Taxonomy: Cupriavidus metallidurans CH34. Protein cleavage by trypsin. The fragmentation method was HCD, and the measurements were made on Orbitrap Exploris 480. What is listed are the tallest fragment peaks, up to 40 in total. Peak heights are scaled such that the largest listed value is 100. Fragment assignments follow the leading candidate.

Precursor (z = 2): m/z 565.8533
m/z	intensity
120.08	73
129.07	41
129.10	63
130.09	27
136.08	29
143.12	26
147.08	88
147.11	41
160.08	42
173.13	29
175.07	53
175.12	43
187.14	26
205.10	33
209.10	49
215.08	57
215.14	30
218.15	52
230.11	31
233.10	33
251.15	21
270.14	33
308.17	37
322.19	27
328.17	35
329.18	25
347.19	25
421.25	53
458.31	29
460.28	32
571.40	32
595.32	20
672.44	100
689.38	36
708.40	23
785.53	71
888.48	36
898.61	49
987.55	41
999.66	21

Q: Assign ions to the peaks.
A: 175.12 (y1), 458.31 (y4), 571.40 (y5), 672.44 (y6), 785.53 (y7), 898.61 (y8), 999.66 (y9), 233.10 (b2), 215.08 (b2-H2O), 328.17 (b3-H2O), 205.10 (a2)

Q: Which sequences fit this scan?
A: MTLLTLIVAR
Assignment confidence: very high
Probably mixed in: SSLVAHLVAQTQLEAK, charge 3, m/z 565.65; its peaks: 147.11 (y1), 175.07 (b2), 218.15 (y2), 460.28 (y4), 595.32 (b6), 689.38 (y6), 708.40 (b7), 888.48 (y8), 987.55 (y9)